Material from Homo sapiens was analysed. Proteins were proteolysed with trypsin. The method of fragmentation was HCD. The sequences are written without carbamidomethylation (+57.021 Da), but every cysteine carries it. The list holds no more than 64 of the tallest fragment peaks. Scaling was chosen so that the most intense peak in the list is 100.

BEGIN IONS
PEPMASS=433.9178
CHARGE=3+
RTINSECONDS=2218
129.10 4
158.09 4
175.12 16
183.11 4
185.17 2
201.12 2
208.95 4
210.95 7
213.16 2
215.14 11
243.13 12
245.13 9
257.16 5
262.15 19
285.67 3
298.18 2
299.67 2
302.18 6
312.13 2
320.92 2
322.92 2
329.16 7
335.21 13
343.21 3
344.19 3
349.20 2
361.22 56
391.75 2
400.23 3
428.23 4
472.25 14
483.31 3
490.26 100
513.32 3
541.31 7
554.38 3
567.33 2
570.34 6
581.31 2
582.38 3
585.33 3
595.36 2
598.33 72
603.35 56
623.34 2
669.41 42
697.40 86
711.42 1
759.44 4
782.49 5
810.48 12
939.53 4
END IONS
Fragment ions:
y1 +R 175.12
y2 +S 262.15
y3 +V 361.22
y4 +E 490.26
y5 +L 603.35
y5²⁺ 302.18
y7 +GV 759.44
b3 +DGR 329.16
b4 +V 428.23
b5 +L 541.31
b6 +G 598.33
b6²⁺ 299.67
b7 +V 697.40
b7²⁺ 349.20
b8 +L 810.48
b9 +E 939.53
y1-NH3 158.09
y2-NH3 245.13
y3-H2O 343.21
y3-NH3 344.19
y4-H2O 472.25
y5-H2O 585.33
b3-NH3 312.13
b6-NH3 581.31
a4 400.23
a5 513.32
a6 570.34
a7 669.41
a8 782.49
VL-CO internal 185.17
VL internal 213.16
LE-CO internal 215.14
LE internal 243.13
ID: DGRVLGVLEVSR (99%)
Mods: none
Formula: C55H98N18O18
Matched intensity: 90%
Bond coverage: 9 of 11
Protein match: Integrin-linked kinase-associated serine/threonine phosphatase 2C (ILKAP, Q9H0C8)
Protein's organism: Homo sapiens
Measured neutral mass: 1298.732 Da
Residues the ladder does not order: D1-R3